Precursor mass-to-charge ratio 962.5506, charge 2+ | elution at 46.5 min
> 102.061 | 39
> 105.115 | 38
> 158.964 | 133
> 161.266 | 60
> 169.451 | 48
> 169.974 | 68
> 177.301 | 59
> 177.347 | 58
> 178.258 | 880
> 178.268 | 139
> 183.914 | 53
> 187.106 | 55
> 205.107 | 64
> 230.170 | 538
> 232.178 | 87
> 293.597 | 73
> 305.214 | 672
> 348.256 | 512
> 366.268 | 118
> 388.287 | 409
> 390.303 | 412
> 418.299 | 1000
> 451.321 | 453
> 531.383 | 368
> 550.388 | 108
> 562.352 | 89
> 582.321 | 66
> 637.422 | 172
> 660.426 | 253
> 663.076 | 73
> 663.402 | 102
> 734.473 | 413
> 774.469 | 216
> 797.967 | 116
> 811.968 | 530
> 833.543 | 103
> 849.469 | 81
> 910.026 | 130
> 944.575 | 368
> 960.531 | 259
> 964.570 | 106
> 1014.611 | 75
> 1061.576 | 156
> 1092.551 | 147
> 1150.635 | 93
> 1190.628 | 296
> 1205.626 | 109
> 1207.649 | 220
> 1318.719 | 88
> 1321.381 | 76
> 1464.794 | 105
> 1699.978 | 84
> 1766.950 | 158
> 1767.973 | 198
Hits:
1. [TMTpro]-IIENGETEK[TMTpro]PVS: 0.99
Chemical formula: C72[13C]14H144N16[15N]4O28; Monoisotopic mass: 1923.0810 Da; Species: Mus musculus; Observed mass: 1923.087 Da; Order taken from the database: G5-E6, P10-V11
Identified fragments: 418.299 b1, 305.214 tag ion, 811.968 b9^2+, 734.473 y4, 390.303 a1, 531.383 b2, 1190.628 b8, 960.531 b6, 660.426 b3, 774.469 b4, 1061.576 b7, 910.026 b11^2+, 964.570 y6, 663.402 TEK[TMTpro] internal, 1150.635 y8, 187.106 y2-H2O

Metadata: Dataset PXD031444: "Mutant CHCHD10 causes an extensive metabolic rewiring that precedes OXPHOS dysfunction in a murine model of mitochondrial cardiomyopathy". The analysed material came from Mus musculus. Conditions of this sample: material: heart. Digestion was done with trypsin. Instrument and fragmentation method: Orbitrap Fusion Lumos, HCD.